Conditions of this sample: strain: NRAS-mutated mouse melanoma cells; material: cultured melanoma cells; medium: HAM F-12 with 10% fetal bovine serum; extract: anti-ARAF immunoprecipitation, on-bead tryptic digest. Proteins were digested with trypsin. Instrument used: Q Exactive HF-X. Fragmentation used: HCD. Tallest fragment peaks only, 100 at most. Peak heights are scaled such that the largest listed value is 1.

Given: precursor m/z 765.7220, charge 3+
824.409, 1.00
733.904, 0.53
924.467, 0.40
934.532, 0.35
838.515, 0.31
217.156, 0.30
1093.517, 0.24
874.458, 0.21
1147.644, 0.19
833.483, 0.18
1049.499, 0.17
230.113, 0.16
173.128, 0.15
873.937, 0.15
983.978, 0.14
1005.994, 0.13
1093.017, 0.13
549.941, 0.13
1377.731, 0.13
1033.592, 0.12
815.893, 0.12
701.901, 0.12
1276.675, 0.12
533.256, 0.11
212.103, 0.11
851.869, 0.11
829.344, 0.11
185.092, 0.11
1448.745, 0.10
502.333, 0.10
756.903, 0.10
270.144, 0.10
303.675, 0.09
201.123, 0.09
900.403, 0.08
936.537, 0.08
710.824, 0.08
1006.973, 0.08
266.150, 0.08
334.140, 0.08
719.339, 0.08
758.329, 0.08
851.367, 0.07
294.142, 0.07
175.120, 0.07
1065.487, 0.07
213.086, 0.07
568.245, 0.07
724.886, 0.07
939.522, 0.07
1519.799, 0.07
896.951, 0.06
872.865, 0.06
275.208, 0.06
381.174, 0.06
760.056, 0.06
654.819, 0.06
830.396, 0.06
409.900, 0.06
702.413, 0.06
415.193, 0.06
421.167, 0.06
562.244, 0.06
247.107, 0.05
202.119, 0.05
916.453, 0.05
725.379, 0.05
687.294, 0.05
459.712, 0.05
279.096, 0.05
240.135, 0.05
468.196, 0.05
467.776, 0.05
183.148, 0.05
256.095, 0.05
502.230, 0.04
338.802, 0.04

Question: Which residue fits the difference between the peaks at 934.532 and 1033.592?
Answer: Peak-to-peak difference 99.060; matches valine (V), residue mass 99.068.

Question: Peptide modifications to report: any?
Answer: No reportable modification.

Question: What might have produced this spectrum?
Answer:
1) QTVSSDSAAATENVTSMINLKK 0.99

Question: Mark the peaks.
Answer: 275.208 (y2+), 502.333 (y4+), 833.483 (y7+), 934.532 (y8+), 467.776 (y8++), 1033.592 (y9+), 1147.644 (y10+), 1276.675 (y11+), 1377.731 (y12+), 1448.745 (y13+), 724.886 (y13++), 1519.799 (y14+), 896.951 (y17++), 983.978 (y19++), 230.113 (b2+), 212.103 (b2-H2O+), 213.086 (b2-NH3+), 687.294 (b7-H2O+), 758.329 (b8-H2O+), 900.403 (b10-H2O+), 202.119 (a2+), 760.056 (p-NH3+++)

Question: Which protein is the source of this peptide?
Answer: Selenocysteine insertion sequence-binding protein 2 (Secisbp2, Q3U1C4), residues 308 to 329.